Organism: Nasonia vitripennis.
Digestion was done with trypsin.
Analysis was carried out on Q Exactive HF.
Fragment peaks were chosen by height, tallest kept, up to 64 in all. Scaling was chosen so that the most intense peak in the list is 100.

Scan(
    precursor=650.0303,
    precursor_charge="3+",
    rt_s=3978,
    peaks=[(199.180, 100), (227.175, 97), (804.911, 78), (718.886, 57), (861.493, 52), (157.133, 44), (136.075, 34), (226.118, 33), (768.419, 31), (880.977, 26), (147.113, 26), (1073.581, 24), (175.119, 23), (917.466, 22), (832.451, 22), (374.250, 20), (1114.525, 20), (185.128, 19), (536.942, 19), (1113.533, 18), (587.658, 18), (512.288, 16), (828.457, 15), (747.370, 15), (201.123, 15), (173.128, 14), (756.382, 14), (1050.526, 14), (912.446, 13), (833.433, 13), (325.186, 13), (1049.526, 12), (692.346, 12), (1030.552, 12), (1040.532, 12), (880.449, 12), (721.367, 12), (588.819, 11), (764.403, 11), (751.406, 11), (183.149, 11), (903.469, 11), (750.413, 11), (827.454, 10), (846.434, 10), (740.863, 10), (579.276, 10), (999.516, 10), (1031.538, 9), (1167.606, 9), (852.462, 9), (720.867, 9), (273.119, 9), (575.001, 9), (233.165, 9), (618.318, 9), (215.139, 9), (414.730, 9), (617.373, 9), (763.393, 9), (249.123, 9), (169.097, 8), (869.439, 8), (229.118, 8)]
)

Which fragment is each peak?
199.180 a2, 227.175 b2, 804.911 y14^2, 147.113 y1, 917.466 y8, 374.250 y3, 536.942 y14^3, 747.370 y6, 756.382 y13^2, 1030.552 y9, 721.367 y12^2+i, 846.434 y7, 1167.606 y10, 720.867 y12^2, 618.318 y5

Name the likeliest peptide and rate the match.
LLLPALC(cam)HLAVEEDARK, probability 99%